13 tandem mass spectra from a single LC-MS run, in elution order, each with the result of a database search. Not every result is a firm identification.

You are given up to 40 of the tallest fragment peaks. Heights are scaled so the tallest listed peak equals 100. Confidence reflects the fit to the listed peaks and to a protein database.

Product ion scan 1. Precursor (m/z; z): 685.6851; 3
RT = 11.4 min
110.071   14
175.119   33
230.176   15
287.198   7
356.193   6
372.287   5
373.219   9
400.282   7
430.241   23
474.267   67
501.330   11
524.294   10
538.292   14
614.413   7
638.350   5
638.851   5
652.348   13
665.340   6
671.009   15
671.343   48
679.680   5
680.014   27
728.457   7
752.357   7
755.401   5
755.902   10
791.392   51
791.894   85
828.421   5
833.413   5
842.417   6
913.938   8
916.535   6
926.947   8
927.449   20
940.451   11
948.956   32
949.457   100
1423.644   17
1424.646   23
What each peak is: 110.07 (imm H) | 175.12 (y1) | 356.19 (y3-NH3) | 372.29 (a2) | 373.22 (y3) | 400.28 (b2) | 474.27 (y4) | 501.33 (b3) | 614.41 (b4) | 652.35 (b10^2) | 679.68 (prec-H2O^3) | 680.01 (prec-NH3^3) | 728.46 (b5) | 752.36 (y6) | 791.39 (b12^2) | 791.89 (b12^2 iso1) | 833.41 (b13-NH3^2) | 916.54 (b7) | 1423.64 (y12-H2O) | 1424.65 (y12-H2O iso1)
Best candidate: [+229.1629]-GITINTSHVEYDTPTR with a sodium ion in place of a proton (+21.982 Da) (unlocalised) (confidence 90%)
Measured neutral mass: 2054.033 Da

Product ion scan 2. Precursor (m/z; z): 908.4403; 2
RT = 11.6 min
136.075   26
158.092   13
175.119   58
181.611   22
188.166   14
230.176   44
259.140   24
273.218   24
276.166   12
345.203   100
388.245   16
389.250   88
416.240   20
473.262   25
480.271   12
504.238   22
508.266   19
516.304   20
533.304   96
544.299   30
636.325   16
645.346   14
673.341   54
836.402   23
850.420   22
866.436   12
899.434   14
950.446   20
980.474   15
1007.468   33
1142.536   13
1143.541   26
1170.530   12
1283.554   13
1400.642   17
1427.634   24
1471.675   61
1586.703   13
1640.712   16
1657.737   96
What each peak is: 136.08 (imm Y) | 158.09 (y1-NH3) | 175.12 (y1) | 259.14 (y2-NH3) | 276.17 (y2) | 345.20 (b1) | 388.25 (a2) | 389.25 (y3) | 416.24 (b2) | 473.26 (b3) | 516.30 (a4) | 544.30 (b4) | 645.35 (a5) | 673.34 (b5) | 836.40 (b6) | 866.44 (y8) | 899.43 (prec-H2O^2) | 950.45 (b7) | 980.47 (y9) | 1007.47 (b8) | 1142.54 (a9) | 1143.54 (y10) | 1170.53 (b9) | 1400.64 (y13) | 1427.63 (b12) | 1471.68 (y14)
Best candidate: [+229.1629]-DAGAEYNGYAADLTR (confidence 99%)
Calculated mass: 1814.8638 Da
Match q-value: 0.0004
Measured neutral mass: 1814.866 Da
Specificity: one end was not made by the enzyme

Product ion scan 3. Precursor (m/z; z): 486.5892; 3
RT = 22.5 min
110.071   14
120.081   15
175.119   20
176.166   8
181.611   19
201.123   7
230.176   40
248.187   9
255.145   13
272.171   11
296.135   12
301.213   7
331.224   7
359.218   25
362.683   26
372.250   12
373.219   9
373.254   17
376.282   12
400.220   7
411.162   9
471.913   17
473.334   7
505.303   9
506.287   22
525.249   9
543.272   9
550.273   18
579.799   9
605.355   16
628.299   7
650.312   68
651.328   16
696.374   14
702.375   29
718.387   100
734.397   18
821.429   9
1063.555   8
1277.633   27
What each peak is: 120.08 (imm F) | 175.12 (y1) | 255.15 (y2-NH3) | 272.17 (y2) | 331.22 (a1) | 359.22 (b1) | 362.68 (y6^2) | 373.22 (y3) | 506.29 (b2) | 550.27 (y9^2) | 605.36 (b3) | 734.40 (b4) | 821.43 (b5)
Best candidate: [+229.1629]-EFVESLETPR + a sodium ion in place of a proton (+21.982 Da) (site open) (confidence 90%)
Measured neutral mass: 1456.746 Da

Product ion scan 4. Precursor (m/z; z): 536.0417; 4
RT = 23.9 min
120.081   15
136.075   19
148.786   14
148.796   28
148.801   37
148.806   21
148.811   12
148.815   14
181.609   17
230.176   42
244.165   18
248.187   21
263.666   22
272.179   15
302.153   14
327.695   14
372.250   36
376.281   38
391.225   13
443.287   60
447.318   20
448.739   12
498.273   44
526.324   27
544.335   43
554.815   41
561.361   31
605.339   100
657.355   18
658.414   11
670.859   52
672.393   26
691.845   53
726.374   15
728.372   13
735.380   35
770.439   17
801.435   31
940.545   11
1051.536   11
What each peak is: 372.25 (b2) | 376.28 (y1) | 443.29 (b3) | 447.32 (y2) | 448.74 (y6^2) | 498.27 (y7^2) | 526.32 (b4-H2O) | 544.34 (b4) | 554.82 (y8^2) | 561.36 (y3) | 605.34 (y9^2) | 658.41 (y4) | 670.86 (y10^2) | 672.39 (b5) | 726.37 (y11-H2O^2) | 735.38 (y11^2) | 801.44 (b6)
Best candidate: [+229.1629]-AAATQEMTLVDTPNAK[+229.1629] + a sodium ion in place of a proton (+21.982 Da) (site open) (confidence 90%)
Measured neutral mass: 2140.138 Da

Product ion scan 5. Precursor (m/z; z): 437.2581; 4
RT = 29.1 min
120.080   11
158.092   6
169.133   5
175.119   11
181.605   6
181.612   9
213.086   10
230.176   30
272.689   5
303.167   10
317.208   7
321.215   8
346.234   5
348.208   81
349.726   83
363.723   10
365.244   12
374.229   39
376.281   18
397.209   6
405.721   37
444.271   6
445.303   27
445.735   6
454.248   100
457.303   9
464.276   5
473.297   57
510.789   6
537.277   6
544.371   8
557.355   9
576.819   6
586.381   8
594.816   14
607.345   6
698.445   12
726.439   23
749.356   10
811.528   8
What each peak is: none made
Best candidate: no reliable match
Measured neutral mass: 1745.003 Da

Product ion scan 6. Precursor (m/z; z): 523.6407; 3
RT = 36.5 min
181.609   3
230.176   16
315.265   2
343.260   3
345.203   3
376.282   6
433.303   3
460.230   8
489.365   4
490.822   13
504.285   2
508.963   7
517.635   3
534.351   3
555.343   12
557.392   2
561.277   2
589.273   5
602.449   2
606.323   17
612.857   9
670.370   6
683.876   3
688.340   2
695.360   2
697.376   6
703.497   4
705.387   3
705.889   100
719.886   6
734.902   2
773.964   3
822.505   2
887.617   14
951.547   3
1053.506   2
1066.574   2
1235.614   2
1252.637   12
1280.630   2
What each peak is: none made
Best candidate: unidentified
Measured neutral mass: 1567.900 Da

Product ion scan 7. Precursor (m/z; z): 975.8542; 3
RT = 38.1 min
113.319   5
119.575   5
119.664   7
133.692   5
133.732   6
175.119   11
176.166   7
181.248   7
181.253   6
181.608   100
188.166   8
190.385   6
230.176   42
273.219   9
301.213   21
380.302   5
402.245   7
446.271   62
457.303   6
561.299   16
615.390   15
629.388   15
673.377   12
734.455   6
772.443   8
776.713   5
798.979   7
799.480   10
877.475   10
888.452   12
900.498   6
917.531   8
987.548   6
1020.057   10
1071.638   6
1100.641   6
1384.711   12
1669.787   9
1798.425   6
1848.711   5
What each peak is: 175.12 (y1) | 446.27 (y4) | 457.30 (b3) | 561.30 (y5) | 629.39 (b8^2) | 673.38 (b5) | 734.46 (b10^2) | 772.44 (b6) | 798.98 (b11^2) | 799.48 (b11^2 iso1) | 888.45 (y8) | 900.50 (b7)
Best candidate: [+229.1629]-AVGESVQK[+229.1629]PLEYYDNNVN[+0.9840]GTLR (confidence 90%)
Calculated mass: 2924.5285 Da
Measured neutral mass: 2924.541 Da

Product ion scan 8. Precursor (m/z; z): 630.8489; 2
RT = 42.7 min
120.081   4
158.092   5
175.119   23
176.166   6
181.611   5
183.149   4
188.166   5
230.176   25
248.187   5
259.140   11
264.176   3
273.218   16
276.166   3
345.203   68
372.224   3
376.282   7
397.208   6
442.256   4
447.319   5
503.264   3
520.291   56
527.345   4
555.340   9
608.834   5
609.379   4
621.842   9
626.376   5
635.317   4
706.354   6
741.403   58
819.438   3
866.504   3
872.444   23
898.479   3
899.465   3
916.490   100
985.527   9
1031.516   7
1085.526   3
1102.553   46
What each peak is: 158.09 (y1-NH3) | 175.12 (y1) | 259.14 (y2-NH3) | 276.17 (y2) | 345.20 (b1) | 372.22 (y3-NH3) | 397.21 (int(PIAD)) | 442.26 (b2) | 503.26 (y4-NH3) | 520.29 (y4) | 527.35 (a3) | 555.34 (b3) | 621.84 (prec-H2O^2) | 626.38 (b4) | 635.32 (y5) | 706.35 (y6) | 741.40 (b5) | 819.44 (y7) | 872.44 (b6) | 898.48 (y8-H2O) | 899.47 (y8-NH3) | 916.49 (y8) | 985.53 (b7)
Best candidate: [+229.1629]-DPIADMLTR (confidence 99%)
Calculated mass: 1259.6747 Da
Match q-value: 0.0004
Measured neutral mass: 1259.683 Da
Specificity: one end was not made by the enzyme

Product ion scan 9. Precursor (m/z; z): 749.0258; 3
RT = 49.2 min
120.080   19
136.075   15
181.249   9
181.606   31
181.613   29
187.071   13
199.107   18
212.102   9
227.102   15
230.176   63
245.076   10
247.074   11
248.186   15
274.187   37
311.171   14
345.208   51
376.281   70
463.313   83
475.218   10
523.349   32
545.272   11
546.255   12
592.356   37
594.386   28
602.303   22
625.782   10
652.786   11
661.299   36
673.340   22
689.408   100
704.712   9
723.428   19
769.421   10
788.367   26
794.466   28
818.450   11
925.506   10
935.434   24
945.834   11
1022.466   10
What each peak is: 120.08 (imm F) | 136.08 (imm Y) | 187.07 (int(GE)) | 199.11 (int(EP-CO)) | 212.10 (b2-H2O) | 227.10 (int(EP)) | 245.08 (int(DE)) | 247.07 (int(MD)) | 311.17 (b3-H2O) | 345.21 (y4^2) | 376.28 (y1) | 463.31 (y2) | 475.22 (b4-NH3) | 545.27 (b5-H2O) | 546.26 (b5-NH3) | 592.36 (y3) | 689.41 (y4) | 818.45 (y5)
Best candidate: QTVYAFLGDGEMDEPESK[+229.1629] (confidence 90%)
Calculated mass: 2244.0459 Da
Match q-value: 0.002
Measured neutral mass: 2244.056 Da

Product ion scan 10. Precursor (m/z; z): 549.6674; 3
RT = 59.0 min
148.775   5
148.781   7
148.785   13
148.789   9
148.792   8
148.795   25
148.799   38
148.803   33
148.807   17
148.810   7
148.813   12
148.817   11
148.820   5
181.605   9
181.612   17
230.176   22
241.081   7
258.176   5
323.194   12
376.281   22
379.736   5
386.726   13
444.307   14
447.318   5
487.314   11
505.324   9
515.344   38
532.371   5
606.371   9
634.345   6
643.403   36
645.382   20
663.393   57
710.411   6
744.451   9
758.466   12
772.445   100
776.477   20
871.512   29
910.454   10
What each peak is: 323.19 (y4-H2O^2) | 376.28 (y1) | 379.74 (y5-H2O^2) | 444.31 (b2) | 487.31 (y2-H2O) | 505.32 (y2) | 515.34 (b3) | 606.37 (y3) | 643.40 (b4) | 645.38 (y4-H2O) | 663.39 (y4) | 744.45 (a5) | 758.47 (y5-H2O) | 772.45 (b5) | 776.48 (y5) | 871.51 (b6)
Best candidate: [+229.1629]-TLAQEVLGTT[+27.9949]K[+229.1629] (confidence 90%)
Calculated mass: 1645.9656 Da
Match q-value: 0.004
Measured neutral mass: 1645.980 Da

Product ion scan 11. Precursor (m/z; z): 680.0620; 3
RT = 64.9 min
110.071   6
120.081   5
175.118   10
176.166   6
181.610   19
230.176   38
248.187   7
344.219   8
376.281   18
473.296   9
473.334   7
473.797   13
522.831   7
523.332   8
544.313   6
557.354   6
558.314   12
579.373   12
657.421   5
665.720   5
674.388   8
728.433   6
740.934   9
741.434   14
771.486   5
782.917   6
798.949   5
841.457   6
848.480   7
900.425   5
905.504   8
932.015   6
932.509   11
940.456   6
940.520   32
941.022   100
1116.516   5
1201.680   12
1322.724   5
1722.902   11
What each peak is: none made
Best candidate: no reliable match
Measured neutral mass: 2037.164 Da

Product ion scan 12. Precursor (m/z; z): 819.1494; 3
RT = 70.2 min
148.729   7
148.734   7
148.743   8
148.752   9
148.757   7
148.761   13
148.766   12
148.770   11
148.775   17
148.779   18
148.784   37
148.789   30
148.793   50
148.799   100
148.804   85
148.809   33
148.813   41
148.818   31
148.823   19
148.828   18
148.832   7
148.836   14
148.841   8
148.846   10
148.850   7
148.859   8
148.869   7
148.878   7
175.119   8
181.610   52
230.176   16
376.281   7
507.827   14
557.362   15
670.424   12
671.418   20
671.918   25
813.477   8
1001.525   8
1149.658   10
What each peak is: 175.12 (y1) | 507.83 (b5^2) | 557.36 (b6^2) | 670.42 (y6) | 671.42 (b8^2) | 671.92 (b8^2 iso1) | 813.48 (prec-NH3^3) | 1001.53 (y9)
Best candidate: [+229.1629]-QK[+229.1629]PTTVIDLTDDTPVVVR (confidence 80%)
Measured neutral mass: 2454.426 Da

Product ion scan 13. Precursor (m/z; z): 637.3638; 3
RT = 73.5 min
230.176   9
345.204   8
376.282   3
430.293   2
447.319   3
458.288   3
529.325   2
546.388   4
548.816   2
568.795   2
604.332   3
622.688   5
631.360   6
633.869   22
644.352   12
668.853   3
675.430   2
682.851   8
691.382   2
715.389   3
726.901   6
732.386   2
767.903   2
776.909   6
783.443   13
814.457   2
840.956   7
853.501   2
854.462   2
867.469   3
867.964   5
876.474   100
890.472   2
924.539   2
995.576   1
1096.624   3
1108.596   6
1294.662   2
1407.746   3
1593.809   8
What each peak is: 345.20 (b1) | 376.28 (y1) | 430.29 (a2) | 447.32 (y2) | 458.29 (b2) | 529.33 (b3) | 546.39 (y3) | 548.82 (y9^2) | 631.36 (prec-H2O^3) | 633.87 (y11^2) | 644.35 (b4) | 691.38 (y12^2) | 715.39 (b5) | 726.90 (y13^2) | 783.44 (y14^2) | 814.46 (b6) | 853.50 (y6) | 924.54 (y7) | 995.58 (y8) | 1096.62 (y9)
Best candidate: [+229.1629]-DIADAVTAAGVEVAK[+229.1629] + a sodium ion in place of a proton (+21.982 Da) (site open) (confidence 90%)
Measured neutral mass: 1909.070 Da

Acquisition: The biological source of the sample is Escherichia coli. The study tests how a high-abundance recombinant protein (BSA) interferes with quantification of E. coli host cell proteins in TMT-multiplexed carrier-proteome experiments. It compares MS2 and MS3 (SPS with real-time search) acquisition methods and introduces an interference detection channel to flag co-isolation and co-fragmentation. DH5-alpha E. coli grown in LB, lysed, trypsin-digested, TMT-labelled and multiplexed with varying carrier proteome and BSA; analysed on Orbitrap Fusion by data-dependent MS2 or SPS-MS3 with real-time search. The digest was prepared with trypsin. Fragment spectra were generated by HCD and measured on Orbitrap Fusion.